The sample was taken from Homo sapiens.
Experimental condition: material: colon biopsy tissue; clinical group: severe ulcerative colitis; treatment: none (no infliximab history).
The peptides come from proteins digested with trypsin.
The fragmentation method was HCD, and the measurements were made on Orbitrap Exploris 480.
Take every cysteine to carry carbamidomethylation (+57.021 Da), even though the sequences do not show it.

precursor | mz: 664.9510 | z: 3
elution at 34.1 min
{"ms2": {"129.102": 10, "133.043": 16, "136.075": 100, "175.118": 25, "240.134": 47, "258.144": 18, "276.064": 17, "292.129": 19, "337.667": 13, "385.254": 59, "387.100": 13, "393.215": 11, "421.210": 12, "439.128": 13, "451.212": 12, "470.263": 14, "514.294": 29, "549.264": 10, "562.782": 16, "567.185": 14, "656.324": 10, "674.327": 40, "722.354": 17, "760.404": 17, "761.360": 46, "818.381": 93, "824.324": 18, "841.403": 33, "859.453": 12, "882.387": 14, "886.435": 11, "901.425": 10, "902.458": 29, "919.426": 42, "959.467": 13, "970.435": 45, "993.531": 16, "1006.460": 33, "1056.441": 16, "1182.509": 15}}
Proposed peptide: GSLYQCDYSTGSCEPIR
Confidence: confident
PTMs: only the fixed ones; Molecular formula: C82H125N23O31S2; Monoisotopic mass: 1991.8353 Da; Precursor mass error: -2.1 ppm; Explained intensity: 71%; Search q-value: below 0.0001; Source protein: Integrin alpha-M (ITGAM, P11215); Organism: Homo sapiens; Stretches of unproven order: G1-L3, C6-D7, P15-I16
Interpreted peaks: 133.043 -> imm C(cam) | 136.075 -> imm Y | 175.118 -> y1 | 240.134 -> b3-H2O | 258.144 -> b3 | 276.064 -> int. CD | 292.129 -> int. YQ | 337.667 -> y5^2 | 385.254 -> y3 | 393.215 -> a4 | 421.210 -> b4 | 439.128 -> int. CDY | 451.212 -> y8-H2O^2 | 514.294 -> y4 | 549.264 -> b5 | 567.185 -> int. YQCD | 656.324 -> y5-H2O | 674.327 -> y5 | 761.360 -> y6 | 818.381 -> y7 | 824.324 -> b7 | 901.425 -> y8-H2O | 919.426 -> y8 | 1006.460 -> y9